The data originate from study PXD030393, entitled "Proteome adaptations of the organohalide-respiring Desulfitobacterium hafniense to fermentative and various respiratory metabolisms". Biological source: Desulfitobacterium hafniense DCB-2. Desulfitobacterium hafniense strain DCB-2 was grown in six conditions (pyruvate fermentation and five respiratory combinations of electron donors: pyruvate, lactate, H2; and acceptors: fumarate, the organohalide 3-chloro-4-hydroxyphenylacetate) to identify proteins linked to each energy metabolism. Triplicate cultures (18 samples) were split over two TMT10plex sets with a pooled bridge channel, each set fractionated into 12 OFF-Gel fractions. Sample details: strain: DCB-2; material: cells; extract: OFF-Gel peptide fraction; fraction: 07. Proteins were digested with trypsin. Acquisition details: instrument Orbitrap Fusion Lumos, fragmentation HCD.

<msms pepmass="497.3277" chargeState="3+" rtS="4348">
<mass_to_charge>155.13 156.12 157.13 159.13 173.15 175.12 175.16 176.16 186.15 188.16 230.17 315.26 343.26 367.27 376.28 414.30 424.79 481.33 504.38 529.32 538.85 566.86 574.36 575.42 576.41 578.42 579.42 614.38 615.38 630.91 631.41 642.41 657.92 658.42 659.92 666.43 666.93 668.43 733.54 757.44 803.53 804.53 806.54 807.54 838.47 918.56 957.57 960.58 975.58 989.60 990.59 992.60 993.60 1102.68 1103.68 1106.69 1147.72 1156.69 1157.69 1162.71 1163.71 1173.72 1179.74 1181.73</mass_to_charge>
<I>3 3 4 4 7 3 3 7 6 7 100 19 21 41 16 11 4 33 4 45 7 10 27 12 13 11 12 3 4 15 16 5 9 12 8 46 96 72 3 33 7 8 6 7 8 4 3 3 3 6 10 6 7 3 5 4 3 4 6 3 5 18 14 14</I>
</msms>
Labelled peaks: 376.28 [y(1) +K(+229.16)] | 733.54 [y(2) +K(+229.16)] | 367.27 [y(2)^2] | 424.79 [y(3)^2 +D] | 481.33 [y(4)^2 +L] | 538.85 [y(5)^2 +D] | 1147.72 [y(6) +A] | 574.36 [y(6)^2] | 343.26 [b(1) +(+229.16)-I] | 414.30 [b(2) +A] | 529.32 [b(3) +D] | 642.41 [b(4) +L] | 757.44 [b(5) +D] | 315.26 [a(1)] | 230.17 [whole tag]
Hits: {"(+229.16)-IADLDK(+229.16)K(+229.16)": 0.99}
Modified residues: a TMT 6/10/11-plex tag on the N-terminus, a TMT 6/10/11-plex tag on K6 and a TMT 6/10/11-plex tag on K7 | Chemical formula: C59[13C]12H123N12[15N]3O18 | Theoretical neutral mass: 1488.9484 Da | Mass error: +8.6 ppm | Backbone bonds with an ion: 6 of 6 | Species: Desulfitobacterium hafniense | Peptide ends: one end was not made by the enzyme